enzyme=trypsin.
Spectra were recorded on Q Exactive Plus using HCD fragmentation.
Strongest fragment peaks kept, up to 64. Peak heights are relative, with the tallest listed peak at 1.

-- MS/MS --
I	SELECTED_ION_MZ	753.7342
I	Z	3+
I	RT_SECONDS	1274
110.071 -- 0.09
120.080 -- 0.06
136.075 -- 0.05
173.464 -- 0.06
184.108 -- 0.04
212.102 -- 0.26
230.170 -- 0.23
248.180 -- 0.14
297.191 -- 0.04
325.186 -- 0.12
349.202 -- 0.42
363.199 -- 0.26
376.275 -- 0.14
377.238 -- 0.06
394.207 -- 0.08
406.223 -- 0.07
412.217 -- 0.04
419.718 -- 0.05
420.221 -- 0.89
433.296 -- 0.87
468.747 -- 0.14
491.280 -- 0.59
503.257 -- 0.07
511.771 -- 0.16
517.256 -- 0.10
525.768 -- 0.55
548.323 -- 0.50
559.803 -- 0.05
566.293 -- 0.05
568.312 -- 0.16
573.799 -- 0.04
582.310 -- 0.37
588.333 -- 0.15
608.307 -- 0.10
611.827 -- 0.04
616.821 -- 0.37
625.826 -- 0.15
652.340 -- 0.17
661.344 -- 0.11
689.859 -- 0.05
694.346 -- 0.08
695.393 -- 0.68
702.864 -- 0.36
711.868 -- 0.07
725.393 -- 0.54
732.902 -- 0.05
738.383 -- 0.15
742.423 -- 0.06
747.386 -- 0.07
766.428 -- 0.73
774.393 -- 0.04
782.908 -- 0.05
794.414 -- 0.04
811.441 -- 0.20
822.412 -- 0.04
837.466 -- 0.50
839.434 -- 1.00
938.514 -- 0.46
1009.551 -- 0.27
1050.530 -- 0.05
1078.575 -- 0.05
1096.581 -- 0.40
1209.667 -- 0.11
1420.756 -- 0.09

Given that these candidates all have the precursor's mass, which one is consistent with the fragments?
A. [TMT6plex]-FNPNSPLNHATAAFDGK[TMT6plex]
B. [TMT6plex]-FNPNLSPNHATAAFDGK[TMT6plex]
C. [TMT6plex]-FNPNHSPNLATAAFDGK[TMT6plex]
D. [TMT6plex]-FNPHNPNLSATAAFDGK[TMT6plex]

D, peptide [TMT6plex]-FNPHNPNLSATAAFDGK[TMT6plex]. Ion types: b and y; matched: 17 for A, 17 for B, 19 for C and 27 for D.

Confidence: confident
Annotation: y1 376.275 | y2 433.296 | y3 548.323 | y4 695.393 | y5 766.428 | y6 837.466 | y7 938.514 | y8 1009.551 | y9 1096.581 | y10 1209.667 | y12 1420.756 | b1 377.238 | b2 491.280 | b3 588.333 | b4 725.393 | b4(2+) 363.199 | b5 839.434 | b5(2+) 420.221 | b6(2+) 468.747 | b7 1050.530 | b7(2+) 525.768 | b8(2+) 582.310 | b9(2+) 625.826 | b10(2+) 661.344 | b11(2+) 711.868 | b12(2+) 747.386 | b13(2+) 782.908 | y9-18 1078.575 | b5-17 822.412 | b7-17(2+) 517.256 | b8-17(2+) 573.799 | b9-18(2+) 616.821 | b10-18(2+) 652.340 | b11-18(2+) 702.864 | b12-18(2+) 738.383 | b13-17(2+) 774.393 | a5 811.441 | internal NP-28 184.108 | internal NP 212.102 | internal PNL 325.186 | internal PNLS 412.217 | immonium H 110.071 | immonium F 120.080 | whole tag 230.170